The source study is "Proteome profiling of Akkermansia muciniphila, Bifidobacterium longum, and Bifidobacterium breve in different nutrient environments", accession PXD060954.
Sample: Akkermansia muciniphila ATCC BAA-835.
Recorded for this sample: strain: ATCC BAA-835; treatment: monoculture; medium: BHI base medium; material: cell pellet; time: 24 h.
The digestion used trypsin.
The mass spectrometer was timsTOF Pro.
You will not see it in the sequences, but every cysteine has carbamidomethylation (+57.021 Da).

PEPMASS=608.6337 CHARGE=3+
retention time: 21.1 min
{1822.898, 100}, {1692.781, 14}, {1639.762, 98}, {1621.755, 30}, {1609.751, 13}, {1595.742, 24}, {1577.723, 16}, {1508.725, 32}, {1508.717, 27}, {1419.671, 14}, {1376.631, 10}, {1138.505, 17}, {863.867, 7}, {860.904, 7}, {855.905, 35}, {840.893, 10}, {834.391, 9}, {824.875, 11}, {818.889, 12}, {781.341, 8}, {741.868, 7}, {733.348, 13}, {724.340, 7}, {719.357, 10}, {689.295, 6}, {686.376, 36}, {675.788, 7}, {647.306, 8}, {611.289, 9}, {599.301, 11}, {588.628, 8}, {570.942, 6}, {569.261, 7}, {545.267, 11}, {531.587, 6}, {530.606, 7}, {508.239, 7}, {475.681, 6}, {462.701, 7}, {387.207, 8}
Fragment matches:
b4 387.21
y17^3+ 570.94
y7 686.38
y14^2+ 719.36
y17^2+ 855.91
b11 1138.51
y14-H2O 1419.67
y15 1508.73
y16-H2O 1621.76
y16 1639.76
y17-H2O 1692.78
Best hit: LAMAAFSPPLDPAGNTVK with an aluminium ion in place of three protons (+23.958 Da); the site is not settled
P(correct): 30%
Precursor neutral mass: 1822.879 Da